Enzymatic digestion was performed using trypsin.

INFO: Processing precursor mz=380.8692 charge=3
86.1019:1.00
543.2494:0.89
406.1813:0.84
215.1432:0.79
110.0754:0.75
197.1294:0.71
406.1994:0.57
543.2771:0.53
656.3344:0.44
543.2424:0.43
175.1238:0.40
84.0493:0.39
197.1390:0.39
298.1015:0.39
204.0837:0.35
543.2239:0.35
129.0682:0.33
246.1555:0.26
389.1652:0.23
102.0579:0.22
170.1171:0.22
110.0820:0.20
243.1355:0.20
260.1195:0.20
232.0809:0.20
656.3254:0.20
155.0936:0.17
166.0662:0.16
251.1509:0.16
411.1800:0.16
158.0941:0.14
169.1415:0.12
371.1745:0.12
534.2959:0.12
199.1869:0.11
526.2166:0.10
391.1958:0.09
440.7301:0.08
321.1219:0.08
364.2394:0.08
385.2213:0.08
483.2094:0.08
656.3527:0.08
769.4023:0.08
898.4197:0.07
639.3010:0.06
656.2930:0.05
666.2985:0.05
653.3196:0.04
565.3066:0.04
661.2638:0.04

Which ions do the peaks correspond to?
246.1555 y2 +AR; 406.1813 y3 +C(+57.02); 543.2424 y4 +H; 656.3254 y5 +I; 769.4023 y6 +I; 243.1355 b2 +EI; 158.0941 y1-NH3; 389.1652 y3-NH3; 526.2166 y4-NH3; 639.3010 y5-NH3; 440.7301 y7-H2O^2+; 215.1432 a2; 411.1800 int. IHC(+57.02)

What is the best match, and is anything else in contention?
- EIEIIHC(+57.02)AR - near certain, 99%